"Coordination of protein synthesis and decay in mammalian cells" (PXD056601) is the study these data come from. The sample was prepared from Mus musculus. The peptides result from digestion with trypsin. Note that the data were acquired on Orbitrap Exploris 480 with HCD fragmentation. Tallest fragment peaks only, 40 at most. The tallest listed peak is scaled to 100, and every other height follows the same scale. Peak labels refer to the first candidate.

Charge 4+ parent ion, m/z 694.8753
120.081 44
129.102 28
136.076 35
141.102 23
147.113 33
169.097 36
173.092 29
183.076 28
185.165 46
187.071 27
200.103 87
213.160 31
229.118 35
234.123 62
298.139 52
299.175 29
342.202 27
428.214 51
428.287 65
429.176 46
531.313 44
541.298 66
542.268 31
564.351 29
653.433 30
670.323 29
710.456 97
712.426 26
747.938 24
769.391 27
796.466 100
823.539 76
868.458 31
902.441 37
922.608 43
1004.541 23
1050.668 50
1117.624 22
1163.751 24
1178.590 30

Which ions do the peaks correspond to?
147.113: y_1+, 428.287: y_4+, 653.433: y_6+, 710.456: y_7+, 823.539: y_8+, 922.608: y_9+, 1050.668: y_10+, 1163.751: y_11+, 712.426: y_13++, 747.938: y_14++, 796.466: y_15++, 531.313: y_15+++, 200.103: b_2+, 299.175: b_3+, 428.214: b_4+, 541.298: b_5+, 129.102: y_1-H2O+, 183.076: b_2-NH3+, 141.102: int(PA-CO), 169.097: int(PA), 185.165: int(VL-CO), 187.071: int(GE), 213.160: int(VL), 229.118: int(VE), 298.139: int(EPA), 342.202: int(VEI), 542.268: int(PAEMI), 670.323: int(PAEMIQ)

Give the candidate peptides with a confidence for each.
AQVEIITDGEEPAEMIQVLGPKPALK
Confidence: 0.99